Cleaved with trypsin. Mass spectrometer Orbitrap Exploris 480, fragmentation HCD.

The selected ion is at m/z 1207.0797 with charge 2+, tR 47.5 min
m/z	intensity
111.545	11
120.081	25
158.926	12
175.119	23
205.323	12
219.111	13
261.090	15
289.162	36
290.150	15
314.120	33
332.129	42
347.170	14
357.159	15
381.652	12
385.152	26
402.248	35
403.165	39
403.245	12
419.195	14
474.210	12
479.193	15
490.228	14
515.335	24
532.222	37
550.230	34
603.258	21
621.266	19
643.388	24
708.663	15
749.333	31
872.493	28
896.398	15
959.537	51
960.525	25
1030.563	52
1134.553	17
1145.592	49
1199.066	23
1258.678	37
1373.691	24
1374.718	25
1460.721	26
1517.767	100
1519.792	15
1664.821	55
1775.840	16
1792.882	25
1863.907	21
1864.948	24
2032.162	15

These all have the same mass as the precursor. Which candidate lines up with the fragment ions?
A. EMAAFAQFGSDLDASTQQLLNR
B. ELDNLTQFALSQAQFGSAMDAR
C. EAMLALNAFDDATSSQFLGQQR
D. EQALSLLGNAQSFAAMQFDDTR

A, EMAAFAQFGSDLDASTQQLLNR.

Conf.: 99%
Peaks accounted for: 1517.767 [y14], 1664.821 [y15], 1030.563 [y9], 959.537 [y8], 1145.592 [y10], 332.129 [b3], 403.165 [b4], 532.222 [b5-H2O], 1258.678 [y11], 289.162 [y2], 402.248 [y3], 550.230 [b5], 314.120 [b3-H2O], 749.333 [b7], 872.493 [y7], 385.152 [b4-H2O], 1460.721 [y13], 120.081 [imm. F], 1792.882 [y16], 643.388 [y5], 1373.691 [y12], 515.335 [y4], 175.119 [y1], 603.258 [b6-H2O], 1863.907 [y17], 621.266 [b6], 1775.840 [y16-NH3], 896.398 [b8], 290.150 [int AAF], 261.090 [b2], 347.170 [int FAQ], 219.111 [int AF]